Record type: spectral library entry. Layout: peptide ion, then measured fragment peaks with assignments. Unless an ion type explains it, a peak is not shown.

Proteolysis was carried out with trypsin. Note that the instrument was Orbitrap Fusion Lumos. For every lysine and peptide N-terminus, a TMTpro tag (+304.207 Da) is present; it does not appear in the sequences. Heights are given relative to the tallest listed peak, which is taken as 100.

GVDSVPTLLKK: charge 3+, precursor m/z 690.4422
305.215 32 whole tag
362.236 27 b1
442.313 18 y2(2+)
451.320 89 y1
461.304 29 b2
498.857 27 y3(2+)
555.397 16 y4(2+)
576.330 61 b3
654.449 90 y6(2+)
663.363 61 b4
734.439 23 a5
744.422 17 b5-18
747.501 16 y8(2+)
762.430 100 b5
810.002 20 b10(2+)
857.583 13 int(PTLLK)
883.622 25 y2
996.700 18 y3
1307.887 77 y6
Match confidence: very strong

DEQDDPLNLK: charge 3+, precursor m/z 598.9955
183.149 16 int(PL-28)
211.143 6 int(PL)
231.062 3 int(DD)
305.214 14 whole tag
325.186 13 int(PLN)
359.119 3 int(QDD)
420.241 28 b1
436.284 4 y5-17(2+)
451.320 77 y1
549.283 26 b2
564.404 33 y2
661.420 14 y3-17
677.342 11 b3
678.447 45 y3
774.504 6 y4-17
775.347 6 b4-17
791.532 7 y4
792.368 21 b4
871.558 4 y5-17
889.384 12 b5-18
907.395 100 b5
1117.529 3 b7
Match confidence: very strong

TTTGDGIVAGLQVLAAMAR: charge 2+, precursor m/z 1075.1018
175.119 18 y1
305.214 15 whole tag
377.199 16 y3
406.261 62 b1
507.307 24 b2
519.268 27 y5
632.353 22 y6
665.376 18 b4
780.403 100 b5
837.423 52 b6
950.508 77 b7
1029.580 36 y10
1030.587 39 y10 M+1
1049.578 34 b8
1100.621 40 y11
1120.624 19 b9
1199.687 45 y12
1200.692 56 y12 M+1
1369.797 95 y14
1541.834 18 y16
Match confidence: very strong